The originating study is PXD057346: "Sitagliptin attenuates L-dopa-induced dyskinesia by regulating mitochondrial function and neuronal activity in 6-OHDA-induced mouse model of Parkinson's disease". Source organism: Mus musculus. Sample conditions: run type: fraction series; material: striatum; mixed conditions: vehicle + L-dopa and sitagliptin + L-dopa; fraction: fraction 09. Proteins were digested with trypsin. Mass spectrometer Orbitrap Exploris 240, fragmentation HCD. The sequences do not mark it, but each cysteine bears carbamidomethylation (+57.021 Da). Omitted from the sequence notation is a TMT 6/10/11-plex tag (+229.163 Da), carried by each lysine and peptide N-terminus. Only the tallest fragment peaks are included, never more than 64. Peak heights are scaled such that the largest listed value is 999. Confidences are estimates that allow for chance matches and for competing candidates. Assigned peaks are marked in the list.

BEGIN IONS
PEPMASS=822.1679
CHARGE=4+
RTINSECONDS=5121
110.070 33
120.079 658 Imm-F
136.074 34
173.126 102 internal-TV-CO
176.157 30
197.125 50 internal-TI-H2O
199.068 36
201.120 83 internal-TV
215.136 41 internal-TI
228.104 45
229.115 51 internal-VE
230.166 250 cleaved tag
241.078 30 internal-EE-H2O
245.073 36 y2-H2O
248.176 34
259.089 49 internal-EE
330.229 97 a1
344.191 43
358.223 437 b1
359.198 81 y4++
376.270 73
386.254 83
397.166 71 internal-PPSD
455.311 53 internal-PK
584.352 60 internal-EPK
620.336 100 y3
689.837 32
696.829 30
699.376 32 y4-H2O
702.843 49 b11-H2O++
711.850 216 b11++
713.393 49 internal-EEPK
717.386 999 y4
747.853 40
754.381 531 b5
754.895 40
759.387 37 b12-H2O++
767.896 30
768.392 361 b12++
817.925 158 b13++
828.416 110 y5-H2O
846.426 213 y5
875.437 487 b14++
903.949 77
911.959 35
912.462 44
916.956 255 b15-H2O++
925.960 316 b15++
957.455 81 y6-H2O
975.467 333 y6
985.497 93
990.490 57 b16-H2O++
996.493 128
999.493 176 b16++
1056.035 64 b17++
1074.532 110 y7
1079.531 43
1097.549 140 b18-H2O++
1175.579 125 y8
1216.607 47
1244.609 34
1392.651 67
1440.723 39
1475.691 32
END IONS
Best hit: QPPSDPERQGTIVDTFLTVEEPKED (firm, 99%)
Modified residues: only the fixed ones | Elemental formula: C138[13C]8H231N33[15N]2O50 | Explained intensity: 85% | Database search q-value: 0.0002 | Organism: Mus musculus | Order not shown by the fragments: P2-D5, P6-T11, K23-D25